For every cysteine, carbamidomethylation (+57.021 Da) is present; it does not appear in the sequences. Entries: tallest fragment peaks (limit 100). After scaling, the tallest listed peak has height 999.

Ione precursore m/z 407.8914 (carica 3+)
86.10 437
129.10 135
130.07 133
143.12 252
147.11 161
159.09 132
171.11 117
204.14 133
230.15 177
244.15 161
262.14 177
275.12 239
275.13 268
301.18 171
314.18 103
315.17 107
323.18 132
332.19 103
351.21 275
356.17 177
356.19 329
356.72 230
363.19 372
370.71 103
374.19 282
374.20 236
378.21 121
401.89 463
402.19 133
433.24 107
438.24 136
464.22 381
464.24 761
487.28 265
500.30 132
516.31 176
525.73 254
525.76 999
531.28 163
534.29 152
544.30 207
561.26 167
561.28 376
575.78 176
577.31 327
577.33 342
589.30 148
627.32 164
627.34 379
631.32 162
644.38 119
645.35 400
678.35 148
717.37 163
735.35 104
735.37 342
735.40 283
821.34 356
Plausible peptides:
* HHVLGTITTDK	high, 99%
Mods: none
Elemental formula: C53H88N16O17
Theoretical neutral mass: 1220.6513 Da
Mass error: +0.8 ppm
Intensity explained: 46%
Bond coverage: 9 of 10
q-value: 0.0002
Residues the ladder does not order: none
Assigned peaks: 86.10 imm. L/I, 143.12 internal-LG-CO, 147.11 y1, 171.11 internal-LG, 262.14 y2, 275.13 b2, 314.18 b6-H2O++, 323.18 b6++, 356.19 b3-H2O, 363.19 y3, 370.71 b7-H2O++, 374.19 b3, 401.89 precursor-H2O+++, 464.24 y4, 487.28 b4, 534.29 y10-NH3++, 544.30 b5, 577.31 y5, 627.34 b6-H2O, 645.35 b6, 678.35 y6, 717.37 y7-H2O, 735.40 y7

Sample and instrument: Biological source: Homo sapiens. Tryptic peptides from 4 µg cell lysate, injected onto 2 m monolithic silica C18 capillary column (100 µm i.d.), 8 h gradient at 500 nL/min, TripleTOF 5600. Sample conditions: material: induced pluripotent stem cells; strain: 32R1-P32. Peptides were produced with trypsin as the protease. Run on TripleTOF 5600.